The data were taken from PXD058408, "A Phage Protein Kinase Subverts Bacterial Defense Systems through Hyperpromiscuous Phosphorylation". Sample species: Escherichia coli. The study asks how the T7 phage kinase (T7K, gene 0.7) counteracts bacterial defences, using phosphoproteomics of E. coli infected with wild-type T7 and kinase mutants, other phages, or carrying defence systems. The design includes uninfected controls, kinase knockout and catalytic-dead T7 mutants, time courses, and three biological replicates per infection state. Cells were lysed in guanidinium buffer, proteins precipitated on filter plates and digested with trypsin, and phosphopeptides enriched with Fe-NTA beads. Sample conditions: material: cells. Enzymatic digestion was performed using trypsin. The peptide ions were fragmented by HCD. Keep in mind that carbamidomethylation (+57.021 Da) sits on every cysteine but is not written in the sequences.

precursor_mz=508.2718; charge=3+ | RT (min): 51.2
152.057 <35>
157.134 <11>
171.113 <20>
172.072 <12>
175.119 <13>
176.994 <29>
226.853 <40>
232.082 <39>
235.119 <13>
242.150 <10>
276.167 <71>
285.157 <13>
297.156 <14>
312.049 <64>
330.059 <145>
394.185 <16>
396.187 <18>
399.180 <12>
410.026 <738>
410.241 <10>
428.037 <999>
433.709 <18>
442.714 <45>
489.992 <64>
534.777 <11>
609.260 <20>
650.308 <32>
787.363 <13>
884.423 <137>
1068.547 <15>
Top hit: LGNGIAIPHGTTDTR (firm)
Mods: none
Chemical formula: C64H107N21O22
Calculated monoisotopic mass: 1521.7900 Da
Error: +2.4 ppm
Species: Escherichia coli
Stretches of unproven order: L1-G2, G4-I5, A6-I7, G10-D13
Annotation:
175.119,y1 +R
276.167,y2 +T
650.308,y6
787.363,y7 +H
394.185,y7^2+
884.423,y8 +P
442.714,y8^2+
1068.547,y10 +AI
534.777,y10^2+
171.113,b2 +LG
285.157,b3 +N
433.709,y8-H2O^2+